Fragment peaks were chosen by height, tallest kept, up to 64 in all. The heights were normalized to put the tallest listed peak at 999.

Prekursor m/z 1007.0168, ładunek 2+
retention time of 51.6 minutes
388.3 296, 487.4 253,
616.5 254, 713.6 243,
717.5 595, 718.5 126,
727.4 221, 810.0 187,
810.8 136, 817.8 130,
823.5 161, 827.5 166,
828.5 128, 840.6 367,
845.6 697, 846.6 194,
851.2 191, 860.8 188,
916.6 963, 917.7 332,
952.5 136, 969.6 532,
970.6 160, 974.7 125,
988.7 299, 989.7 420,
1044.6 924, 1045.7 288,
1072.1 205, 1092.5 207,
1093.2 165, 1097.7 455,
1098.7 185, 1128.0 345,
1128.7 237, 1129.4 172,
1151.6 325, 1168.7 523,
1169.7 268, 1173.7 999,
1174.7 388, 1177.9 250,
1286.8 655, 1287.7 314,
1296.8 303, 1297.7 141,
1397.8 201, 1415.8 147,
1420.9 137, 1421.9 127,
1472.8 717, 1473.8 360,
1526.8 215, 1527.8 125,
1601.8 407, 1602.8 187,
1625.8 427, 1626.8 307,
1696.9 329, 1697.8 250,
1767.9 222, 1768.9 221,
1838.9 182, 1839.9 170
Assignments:
388.3	y4
487.4	y5
616.5	y6
717.5	y7
845.6	y8
916.6	y9
1044.6	y10
1173.7	y11
1286.8	y12
1415.8	y13
1472.8	y14
1601.8	y15
851.2	y16^2
727.4	b7
840.6	b8
969.6	b9
1097.7	b10
1168.7	b11
1296.8	b12
1397.8	b13
1526.8	b14
1625.8	b15
1696.9	b16
1767.9	b17
1838.9	b18
827.5	y8-H2O
823.5	b8-NH3
952.5	b9-NH3
1151.6	b11-NH3
718.5	y7 isotope
846.6	y8 isotope
917.7	y9 isotope
970.6	b9 isotope
1045.7	y10 isotope
1098.7	b10 isotope
1169.7	b11 isotope
1174.7	y11 isotope
1287.7	y12 isotope
1297.7	b12 isotope
1473.8	y14 isotope
1527.8	b14 isotope
1602.8	y15 isotope
1626.8	b15 isotope
1697.8	b16 isotope
1768.9	b17 isotope
1839.9	b18 isotope
Plausible peptides:
  VNVVEGELEQAQTEVAAAR	very high
Modifications: none | Monoisotopic mass: 2012.0174 Da | Precursor error: +0.8 ppm | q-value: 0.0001 | From protein: Uncharacterized protein (CHLRE_07g336750v5, A0A2K3DKA0) | Location: 521-539 | Organism: Chlamydomonas reinhardtii | Observed mass: 2012.019 Da

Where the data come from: The sample was taken from Chlamydomonas reinhardtii. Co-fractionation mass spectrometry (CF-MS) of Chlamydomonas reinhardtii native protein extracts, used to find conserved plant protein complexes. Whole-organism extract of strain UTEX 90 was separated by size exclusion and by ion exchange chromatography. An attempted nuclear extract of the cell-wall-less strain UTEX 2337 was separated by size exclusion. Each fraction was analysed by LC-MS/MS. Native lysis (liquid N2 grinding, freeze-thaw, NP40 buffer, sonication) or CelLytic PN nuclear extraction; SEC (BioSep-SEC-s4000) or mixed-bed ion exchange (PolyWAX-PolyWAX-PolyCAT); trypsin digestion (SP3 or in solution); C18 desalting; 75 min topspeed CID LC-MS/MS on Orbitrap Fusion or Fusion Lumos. Digestion enzyme: trypsin. Tandem mass spectra were obtained by CID. The fragment scans are low resolution (about ±0.5 m/z).